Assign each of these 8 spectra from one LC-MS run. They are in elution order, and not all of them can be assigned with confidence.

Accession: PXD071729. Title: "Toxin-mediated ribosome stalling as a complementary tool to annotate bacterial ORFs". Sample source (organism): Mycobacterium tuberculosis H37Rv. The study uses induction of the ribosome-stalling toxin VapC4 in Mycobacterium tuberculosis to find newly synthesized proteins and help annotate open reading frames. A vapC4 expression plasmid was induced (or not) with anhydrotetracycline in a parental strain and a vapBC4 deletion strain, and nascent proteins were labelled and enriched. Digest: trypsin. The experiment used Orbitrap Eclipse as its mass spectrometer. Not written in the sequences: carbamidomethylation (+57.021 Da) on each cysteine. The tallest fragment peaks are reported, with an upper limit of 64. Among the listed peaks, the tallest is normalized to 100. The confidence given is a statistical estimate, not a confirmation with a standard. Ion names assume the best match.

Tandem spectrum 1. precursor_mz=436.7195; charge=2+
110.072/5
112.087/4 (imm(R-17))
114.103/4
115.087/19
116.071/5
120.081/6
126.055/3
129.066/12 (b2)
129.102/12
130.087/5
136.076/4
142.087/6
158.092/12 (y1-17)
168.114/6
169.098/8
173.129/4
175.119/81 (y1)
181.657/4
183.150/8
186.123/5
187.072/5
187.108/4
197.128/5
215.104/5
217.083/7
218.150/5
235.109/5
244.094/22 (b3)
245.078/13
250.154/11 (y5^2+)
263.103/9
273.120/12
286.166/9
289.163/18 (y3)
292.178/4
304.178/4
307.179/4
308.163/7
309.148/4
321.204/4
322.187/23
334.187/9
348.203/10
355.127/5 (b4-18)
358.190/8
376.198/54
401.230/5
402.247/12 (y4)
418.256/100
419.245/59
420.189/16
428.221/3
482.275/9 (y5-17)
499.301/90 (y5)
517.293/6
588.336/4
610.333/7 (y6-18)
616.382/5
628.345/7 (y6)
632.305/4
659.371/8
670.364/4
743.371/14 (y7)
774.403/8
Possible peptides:
* GADEPLGGR as its M+1 isotope | firm
Measured neutral mass: 871.424 Da (M+1 peak)

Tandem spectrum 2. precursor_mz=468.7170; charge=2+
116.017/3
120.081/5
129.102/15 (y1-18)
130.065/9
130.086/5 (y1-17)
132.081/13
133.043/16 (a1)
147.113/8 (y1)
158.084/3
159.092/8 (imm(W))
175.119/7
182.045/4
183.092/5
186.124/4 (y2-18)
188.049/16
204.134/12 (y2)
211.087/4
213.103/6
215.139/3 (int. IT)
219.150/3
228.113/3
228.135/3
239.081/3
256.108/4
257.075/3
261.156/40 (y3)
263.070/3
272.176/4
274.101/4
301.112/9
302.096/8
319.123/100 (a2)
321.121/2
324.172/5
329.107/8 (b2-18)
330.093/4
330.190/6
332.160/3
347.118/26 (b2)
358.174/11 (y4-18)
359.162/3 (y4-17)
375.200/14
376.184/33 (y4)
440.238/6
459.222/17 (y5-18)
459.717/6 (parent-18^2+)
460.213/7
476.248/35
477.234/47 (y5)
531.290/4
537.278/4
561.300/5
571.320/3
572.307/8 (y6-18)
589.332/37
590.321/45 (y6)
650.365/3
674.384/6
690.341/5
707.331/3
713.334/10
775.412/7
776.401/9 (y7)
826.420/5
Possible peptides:
* CWITN[Deamidated]GGK | good
Measured neutral mass: 935.419 Da

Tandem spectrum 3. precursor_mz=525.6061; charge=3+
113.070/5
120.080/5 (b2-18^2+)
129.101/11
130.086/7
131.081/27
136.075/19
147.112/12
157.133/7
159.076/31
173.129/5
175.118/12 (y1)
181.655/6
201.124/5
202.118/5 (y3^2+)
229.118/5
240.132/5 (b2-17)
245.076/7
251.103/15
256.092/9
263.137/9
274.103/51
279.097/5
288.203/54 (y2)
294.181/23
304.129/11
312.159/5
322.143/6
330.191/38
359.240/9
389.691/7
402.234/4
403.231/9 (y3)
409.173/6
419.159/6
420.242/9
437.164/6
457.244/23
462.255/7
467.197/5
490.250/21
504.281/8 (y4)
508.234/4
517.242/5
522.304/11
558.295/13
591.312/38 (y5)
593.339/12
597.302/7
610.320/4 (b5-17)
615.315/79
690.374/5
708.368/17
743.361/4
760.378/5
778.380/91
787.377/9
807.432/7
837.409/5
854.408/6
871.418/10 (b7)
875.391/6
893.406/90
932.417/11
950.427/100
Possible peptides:
* QKQELDEISTN[Deamidated]IR | fair
Measured neutral mass: 1573.796 Da

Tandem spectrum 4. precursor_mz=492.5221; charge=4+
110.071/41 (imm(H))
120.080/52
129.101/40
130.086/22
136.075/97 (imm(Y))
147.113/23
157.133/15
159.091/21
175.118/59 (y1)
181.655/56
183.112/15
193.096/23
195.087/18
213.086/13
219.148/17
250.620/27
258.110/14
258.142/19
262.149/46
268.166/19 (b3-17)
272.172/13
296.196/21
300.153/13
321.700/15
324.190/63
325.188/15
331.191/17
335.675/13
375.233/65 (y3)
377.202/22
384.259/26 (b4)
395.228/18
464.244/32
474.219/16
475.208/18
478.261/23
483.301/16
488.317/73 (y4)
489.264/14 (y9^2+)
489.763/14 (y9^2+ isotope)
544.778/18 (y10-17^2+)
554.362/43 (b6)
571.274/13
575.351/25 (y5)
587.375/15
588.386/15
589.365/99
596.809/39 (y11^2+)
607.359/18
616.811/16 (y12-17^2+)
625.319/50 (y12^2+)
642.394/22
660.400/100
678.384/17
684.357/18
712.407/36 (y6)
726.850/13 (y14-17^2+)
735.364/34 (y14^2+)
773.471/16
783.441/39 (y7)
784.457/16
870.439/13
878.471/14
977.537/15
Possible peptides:
* KVGVIGYGSQGHAHSLSLR as its M+1 isotope | firm
Measured neutral mass: 1966.059 Da (M+1 peak)

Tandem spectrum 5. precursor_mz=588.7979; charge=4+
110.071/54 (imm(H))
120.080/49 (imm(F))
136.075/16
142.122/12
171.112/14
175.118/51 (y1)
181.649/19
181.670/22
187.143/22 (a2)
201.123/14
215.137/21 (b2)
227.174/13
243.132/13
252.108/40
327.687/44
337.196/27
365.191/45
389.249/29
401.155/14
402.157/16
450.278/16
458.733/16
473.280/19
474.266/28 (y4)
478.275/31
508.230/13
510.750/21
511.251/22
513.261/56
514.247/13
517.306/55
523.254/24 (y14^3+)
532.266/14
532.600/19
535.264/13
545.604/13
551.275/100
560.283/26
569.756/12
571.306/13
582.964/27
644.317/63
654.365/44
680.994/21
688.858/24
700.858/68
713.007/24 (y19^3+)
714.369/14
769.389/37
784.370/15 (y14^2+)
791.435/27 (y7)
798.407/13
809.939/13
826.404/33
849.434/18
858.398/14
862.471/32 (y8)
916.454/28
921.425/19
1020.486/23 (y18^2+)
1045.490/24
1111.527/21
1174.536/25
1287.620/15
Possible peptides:
* LTPPEVFHMNEGHAGFLGIER as its M+1 isotope | good
Measured neutral mass: 2351.162 Da (M+1 peak)

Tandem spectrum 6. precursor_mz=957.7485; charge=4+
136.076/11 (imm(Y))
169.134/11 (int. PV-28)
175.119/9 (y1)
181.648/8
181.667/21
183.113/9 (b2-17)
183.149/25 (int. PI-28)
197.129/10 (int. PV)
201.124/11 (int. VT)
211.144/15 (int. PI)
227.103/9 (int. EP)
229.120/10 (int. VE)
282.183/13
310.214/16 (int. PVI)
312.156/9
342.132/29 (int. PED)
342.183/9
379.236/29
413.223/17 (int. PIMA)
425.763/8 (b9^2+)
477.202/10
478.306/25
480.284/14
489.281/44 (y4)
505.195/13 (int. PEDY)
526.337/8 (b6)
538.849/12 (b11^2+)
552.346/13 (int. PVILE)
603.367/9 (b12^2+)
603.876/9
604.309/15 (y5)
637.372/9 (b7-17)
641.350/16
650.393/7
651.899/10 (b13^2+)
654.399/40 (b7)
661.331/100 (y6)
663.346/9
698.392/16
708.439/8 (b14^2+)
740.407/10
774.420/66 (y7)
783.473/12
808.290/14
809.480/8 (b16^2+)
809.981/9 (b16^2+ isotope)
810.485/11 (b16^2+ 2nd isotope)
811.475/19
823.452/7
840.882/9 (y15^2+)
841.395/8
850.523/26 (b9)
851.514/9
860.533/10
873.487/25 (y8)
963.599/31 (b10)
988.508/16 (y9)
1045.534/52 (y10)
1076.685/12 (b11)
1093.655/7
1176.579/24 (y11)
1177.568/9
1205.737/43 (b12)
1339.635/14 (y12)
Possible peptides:
* KAAALAQPVILEPIMAVEVTTPEDYMGDVIGDLNSR as its M+1 isotope | firm
Measured neutral mass: 3826.965 Da (M+1 peak)

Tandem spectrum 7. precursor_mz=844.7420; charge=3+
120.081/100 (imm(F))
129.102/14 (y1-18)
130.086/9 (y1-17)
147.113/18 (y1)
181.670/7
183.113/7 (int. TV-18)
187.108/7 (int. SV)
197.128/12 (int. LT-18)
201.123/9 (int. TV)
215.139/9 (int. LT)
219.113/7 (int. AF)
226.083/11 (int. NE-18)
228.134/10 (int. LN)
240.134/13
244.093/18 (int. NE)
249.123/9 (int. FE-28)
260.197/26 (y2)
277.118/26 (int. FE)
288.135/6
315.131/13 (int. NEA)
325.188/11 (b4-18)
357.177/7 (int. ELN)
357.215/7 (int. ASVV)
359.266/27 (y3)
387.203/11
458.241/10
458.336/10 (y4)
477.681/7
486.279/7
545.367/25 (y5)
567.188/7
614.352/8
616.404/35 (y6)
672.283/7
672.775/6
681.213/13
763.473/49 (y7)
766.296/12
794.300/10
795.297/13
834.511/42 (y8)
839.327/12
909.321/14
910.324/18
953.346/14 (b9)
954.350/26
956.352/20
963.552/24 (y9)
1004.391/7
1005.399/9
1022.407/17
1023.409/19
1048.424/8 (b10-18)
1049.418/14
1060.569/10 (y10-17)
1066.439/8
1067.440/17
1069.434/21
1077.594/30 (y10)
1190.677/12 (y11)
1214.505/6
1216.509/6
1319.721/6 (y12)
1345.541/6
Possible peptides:
* AGLTVDDIDLFELNEAFASVVLK + an iron(III) ion in place of three protons (+52.911 Da) (site open) | good
Measured neutral mass: 2531.204 Da

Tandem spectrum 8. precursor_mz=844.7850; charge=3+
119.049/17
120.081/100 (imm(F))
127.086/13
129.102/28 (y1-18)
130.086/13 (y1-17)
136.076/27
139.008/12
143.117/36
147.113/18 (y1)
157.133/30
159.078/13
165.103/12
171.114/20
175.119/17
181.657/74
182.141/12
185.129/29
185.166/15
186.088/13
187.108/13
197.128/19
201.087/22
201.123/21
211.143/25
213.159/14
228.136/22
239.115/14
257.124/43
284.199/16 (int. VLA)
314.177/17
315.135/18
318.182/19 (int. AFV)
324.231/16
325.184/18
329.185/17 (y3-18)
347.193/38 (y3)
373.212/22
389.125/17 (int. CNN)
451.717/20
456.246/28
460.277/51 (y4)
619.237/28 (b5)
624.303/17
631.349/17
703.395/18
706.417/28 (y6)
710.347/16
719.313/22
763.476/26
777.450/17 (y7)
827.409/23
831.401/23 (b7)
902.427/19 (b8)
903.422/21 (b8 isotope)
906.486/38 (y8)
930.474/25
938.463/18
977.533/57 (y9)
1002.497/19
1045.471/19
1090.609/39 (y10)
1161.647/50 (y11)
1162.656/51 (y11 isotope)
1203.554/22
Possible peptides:
* VCNNMVLAVQQIAIAEAFVLAEK as its M+1 isotope | firm
Measured neutral mass: 2531.333 Da (M+1 peak)